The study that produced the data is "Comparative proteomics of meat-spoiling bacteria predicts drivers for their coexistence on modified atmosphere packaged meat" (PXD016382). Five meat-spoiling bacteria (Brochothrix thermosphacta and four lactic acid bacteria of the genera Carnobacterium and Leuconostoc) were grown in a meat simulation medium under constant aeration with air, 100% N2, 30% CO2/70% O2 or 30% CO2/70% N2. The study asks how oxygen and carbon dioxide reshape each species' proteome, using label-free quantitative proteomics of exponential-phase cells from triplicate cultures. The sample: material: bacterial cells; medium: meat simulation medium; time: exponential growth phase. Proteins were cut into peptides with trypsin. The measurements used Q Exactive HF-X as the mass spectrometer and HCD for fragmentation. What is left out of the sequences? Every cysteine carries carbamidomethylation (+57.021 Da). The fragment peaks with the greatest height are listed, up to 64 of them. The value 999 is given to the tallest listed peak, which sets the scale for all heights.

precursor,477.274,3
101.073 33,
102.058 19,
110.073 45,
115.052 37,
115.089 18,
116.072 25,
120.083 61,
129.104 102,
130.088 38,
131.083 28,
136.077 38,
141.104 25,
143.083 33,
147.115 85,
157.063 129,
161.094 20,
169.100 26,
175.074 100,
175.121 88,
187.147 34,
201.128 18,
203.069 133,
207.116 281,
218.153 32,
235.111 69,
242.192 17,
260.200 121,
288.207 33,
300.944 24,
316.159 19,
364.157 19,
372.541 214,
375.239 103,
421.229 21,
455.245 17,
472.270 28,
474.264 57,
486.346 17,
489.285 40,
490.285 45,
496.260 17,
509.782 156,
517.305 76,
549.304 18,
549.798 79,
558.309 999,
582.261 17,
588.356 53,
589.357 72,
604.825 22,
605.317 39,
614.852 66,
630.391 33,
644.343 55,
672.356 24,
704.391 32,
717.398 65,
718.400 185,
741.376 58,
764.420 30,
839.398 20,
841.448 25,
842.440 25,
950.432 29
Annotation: y1 +K = 147.115 | y2 +A = 218.153 | y5 +GLE = 517.305 | y6 +L = 630.391 | b2 +AA = 143.083 | y1-18 = 129.104 | y1-17 = 130.088 | y2-17 = 201.128 | a2 = 115.089 | immonium E = 102.058
Candidates, best first:
1. AAIKN(deam)ETALGLEAK [moderate]
Precursor neutral mass: 1428.800 Da